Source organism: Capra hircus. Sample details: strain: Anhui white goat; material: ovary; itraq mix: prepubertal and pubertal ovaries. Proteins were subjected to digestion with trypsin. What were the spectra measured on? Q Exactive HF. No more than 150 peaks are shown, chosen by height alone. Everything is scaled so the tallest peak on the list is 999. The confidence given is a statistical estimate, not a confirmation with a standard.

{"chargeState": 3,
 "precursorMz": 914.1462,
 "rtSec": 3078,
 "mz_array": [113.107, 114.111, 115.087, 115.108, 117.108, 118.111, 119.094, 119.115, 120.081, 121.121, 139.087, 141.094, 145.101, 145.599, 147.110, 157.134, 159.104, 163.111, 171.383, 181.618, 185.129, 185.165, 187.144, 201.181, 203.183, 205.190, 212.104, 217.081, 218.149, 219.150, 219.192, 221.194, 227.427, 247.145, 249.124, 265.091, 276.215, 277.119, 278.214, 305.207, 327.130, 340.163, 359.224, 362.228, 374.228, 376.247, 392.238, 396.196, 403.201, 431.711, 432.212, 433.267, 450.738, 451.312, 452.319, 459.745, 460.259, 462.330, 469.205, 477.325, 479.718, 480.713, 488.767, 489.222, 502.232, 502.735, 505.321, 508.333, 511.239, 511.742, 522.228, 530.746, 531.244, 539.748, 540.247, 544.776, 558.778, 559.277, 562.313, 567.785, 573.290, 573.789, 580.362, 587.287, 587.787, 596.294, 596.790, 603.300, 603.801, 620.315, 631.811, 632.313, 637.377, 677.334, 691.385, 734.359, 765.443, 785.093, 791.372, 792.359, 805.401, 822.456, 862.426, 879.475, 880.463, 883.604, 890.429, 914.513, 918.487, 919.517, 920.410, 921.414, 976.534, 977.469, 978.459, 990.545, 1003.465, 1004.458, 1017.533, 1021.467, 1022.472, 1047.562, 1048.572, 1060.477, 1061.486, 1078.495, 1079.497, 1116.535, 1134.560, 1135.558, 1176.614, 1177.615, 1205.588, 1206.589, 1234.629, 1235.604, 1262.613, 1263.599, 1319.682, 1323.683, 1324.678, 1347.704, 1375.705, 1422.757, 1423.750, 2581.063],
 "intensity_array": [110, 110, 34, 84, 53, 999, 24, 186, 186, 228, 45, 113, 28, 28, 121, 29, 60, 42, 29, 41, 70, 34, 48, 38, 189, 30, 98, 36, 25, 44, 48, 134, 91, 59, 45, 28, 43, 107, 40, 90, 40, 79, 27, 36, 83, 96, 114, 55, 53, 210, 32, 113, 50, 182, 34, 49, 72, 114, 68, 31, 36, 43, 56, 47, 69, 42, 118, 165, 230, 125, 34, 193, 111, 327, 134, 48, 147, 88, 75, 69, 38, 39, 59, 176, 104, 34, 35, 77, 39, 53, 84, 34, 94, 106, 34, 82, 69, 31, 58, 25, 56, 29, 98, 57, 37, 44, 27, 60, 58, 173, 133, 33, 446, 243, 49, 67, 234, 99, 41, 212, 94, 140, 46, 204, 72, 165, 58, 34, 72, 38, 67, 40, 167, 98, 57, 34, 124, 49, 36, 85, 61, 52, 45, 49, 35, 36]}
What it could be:
* [+304.2054]-AEDNADTLALVFEAPNQE[+57.0215]K[+304.2054]: fair
Measured neutral mass: 2739.417 Da
What each peak is:
ion	m/z
tag reporter	118.111
y5	976.534
b7-H2O	1003.465
tag reporter	121.121
b7	1021.467
tag reporter	119.115
y1	451.312
b9	1205.588
y6	1047.562
b6	920.410
tag reporter	114.111
tag reporter	113.107
b9 iso1	1206.589
b1	376.247
b7 iso1	1022.472
y2	637.377
y8	1323.683
tag reporter	115.108
b4	734.359
b8	1134.560
y3	765.443
y7	1176.614
y8 iso1	1324.678
y4	879.475
b5	805.401
y5^2+	488.767
b3	620.315
tag reporter	117.108
y9	1422.757
y6 iso1	1048.572
y7 iso1	1177.615
b8 iso1	1135.558
y9 iso1	1423.750
b8-H2O	1116.535
y1 iso1	452.319
b6 iso1	921.414